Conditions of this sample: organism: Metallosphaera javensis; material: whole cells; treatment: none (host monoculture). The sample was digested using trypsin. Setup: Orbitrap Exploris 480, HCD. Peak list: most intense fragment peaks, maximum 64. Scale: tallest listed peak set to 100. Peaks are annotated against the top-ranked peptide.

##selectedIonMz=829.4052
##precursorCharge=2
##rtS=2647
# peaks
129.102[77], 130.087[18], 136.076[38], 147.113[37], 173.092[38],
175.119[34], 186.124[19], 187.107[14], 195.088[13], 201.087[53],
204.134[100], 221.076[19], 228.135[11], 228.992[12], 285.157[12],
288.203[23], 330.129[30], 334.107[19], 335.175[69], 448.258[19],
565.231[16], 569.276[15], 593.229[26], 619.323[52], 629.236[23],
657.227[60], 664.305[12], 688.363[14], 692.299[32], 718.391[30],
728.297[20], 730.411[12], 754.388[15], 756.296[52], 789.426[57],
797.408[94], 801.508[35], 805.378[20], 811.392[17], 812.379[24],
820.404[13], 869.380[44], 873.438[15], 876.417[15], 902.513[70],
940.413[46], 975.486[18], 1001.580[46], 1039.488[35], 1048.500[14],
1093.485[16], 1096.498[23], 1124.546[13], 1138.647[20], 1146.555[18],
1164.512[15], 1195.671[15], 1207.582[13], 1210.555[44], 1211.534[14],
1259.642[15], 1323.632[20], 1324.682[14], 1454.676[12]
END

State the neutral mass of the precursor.
The expression (m/z − 1.00728) × 2 evaluates to 1656.796 Da.

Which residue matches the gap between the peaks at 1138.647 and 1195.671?
Delta = 57.024; match: glycine (G) (residue mass 57.021).

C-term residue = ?
That is lysine (K).

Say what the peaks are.
147.113 y1, 204.134 y2, 335.175 y3, 448.258 y4, 619.323 y6, 718.391 y7, 789.426 y8, 902.513 y9, 1001.580 y10, 1138.647 y11, 1195.671 y12, 334.107 b3, 657.227 b6, 756.296 b7, 869.380 b8, 940.413 b9, 1039.488 b10, 1096.498 b11, 1210.555 b12, 1323.632 b13, 1454.676 b14, 129.102 y1-H2O, 130.087 y1-NH3, 186.124 y2-H2O, 187.107 y2-NH3, 593.229 b6-CH4SO, 692.299 b7-CH4SO, 876.417 b9-CH4SO, 975.486 b10-CH4SO, 1146.555 b12-CH4SO, 1259.642 b13-CH4SO, 629.236 a6, 797.408 precursor-CH4SO²⁺, 820.404 precursor-H2O²⁺, 195.088 GH internal, 228.135 NL internal, 285.157 GNL internal

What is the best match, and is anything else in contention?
{"DAM[Oxidation]EGHVIAVGNLMGK": 0.99}

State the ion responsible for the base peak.
For m/z 204.134, the assignment is y2: the last 2 residues (GK), charge 1+.

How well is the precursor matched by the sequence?
Using the theoretical m/z of 829.4055, one obtains an error of -0.3 ppm.

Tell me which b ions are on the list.
b3, b6, b7, b8, b9, b10, b11, b12, b13 and b14.